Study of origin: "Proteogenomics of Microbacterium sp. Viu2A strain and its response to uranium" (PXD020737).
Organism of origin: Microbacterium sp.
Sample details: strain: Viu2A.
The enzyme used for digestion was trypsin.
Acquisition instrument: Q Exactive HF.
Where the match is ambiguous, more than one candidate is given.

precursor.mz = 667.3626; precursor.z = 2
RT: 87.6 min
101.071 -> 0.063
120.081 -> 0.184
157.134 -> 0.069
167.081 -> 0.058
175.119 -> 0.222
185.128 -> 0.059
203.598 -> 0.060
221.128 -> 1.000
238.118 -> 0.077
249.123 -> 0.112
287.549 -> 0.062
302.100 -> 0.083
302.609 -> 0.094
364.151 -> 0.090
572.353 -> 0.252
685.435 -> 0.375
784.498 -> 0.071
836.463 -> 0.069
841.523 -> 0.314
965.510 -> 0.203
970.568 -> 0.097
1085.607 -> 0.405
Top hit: TFDEGVIGLVQR
Assignment confidence: very high, 99%
Modifications: none
Formula: C59H96N16O19
Intensity explained: 71%
Cleavages seen: 7 of 11
Protein: DtxR family transcriptional regulator (F6W70_04060, A0A4Y4B1N6)
Observed mass: 1332.711 Da
Residues whose order the peaks leave open: T1-F2, G8-Q11
Peaks accounted for: 221.13 a2, 685.44 y6, 841.52 y8, 572.35 y5, 175.12 y1, 120.08 imm(F), 249.12 b2, 970.57 y9, 364.15 b3, 302.10 int(DEG), 784.50 y7, 101.07 imm(Q)